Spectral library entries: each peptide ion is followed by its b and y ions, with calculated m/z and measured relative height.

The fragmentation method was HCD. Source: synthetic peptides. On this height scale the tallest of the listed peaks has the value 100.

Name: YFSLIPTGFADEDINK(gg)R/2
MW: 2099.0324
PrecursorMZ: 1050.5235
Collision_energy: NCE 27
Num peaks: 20
311.139 8 b2
398.171 15 b3
417.257 1 y2
511.255 17 b4
531.300 2 y3
624.339 10 b5
644.384 4 y4
690.331 1 y11 2+
738.857 32 y12 2+
759.411 2 y5
795.400 6 y13 2+
888.453 4 y6
895.458 1 y15 2+
1003.480 3 y7
1074.517 5 y8
1221.586 3 y9
1278.607 5 y10
1379.655 3 y11
1476.708 100 y12
1589.792 4 y13

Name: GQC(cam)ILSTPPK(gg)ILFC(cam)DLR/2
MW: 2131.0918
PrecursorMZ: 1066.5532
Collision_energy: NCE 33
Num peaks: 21
175.119 4 y1
186.087 9 b2
288.203 27 y2
346.118 42 b3
403.230 1 y3
459.202 10 b4
563.261 4 y4
572.286 4 b5
638.348 5 y9 2+
686.874 40 y10 2+
710.329 7 y5
760.366 2 b7
823.413 9 y6
936.497 6 y7
1178.635 2 y8
1275.688 10 y9
1372.741 100 y10
1473.788 14 y11
1560.820 25 y12
1673.904 11 y13
1786.988 2 y14

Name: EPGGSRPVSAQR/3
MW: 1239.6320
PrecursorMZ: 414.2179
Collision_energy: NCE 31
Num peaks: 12
175.119 7 y1
303.178 2 y2
329.188 3 y6 2+
374.215 4 y3
407.238 4 y7 2+
450.754 10 y8 2+
461.247 15 y4
479.265 10 y9 2+
507.776 100 y10 2+
556.302 2 y11 2+
560.315 3 y5
657.368 17 y6

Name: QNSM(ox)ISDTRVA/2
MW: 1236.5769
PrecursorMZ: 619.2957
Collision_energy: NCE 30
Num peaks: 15
189.123 2 y2
243.109 20 b2
330.141 8 b3
345.224 8 y3
446.272 86 y4
454.729 4 y8 2+
477.176 6 b4
498.245 3 y9 2+
561.299 23 y5
574.772 4 b10 2+
648.331 100 y6
761.415 51 y7
908.451 11 y8
995.483 27 y9
1109.526 6 y10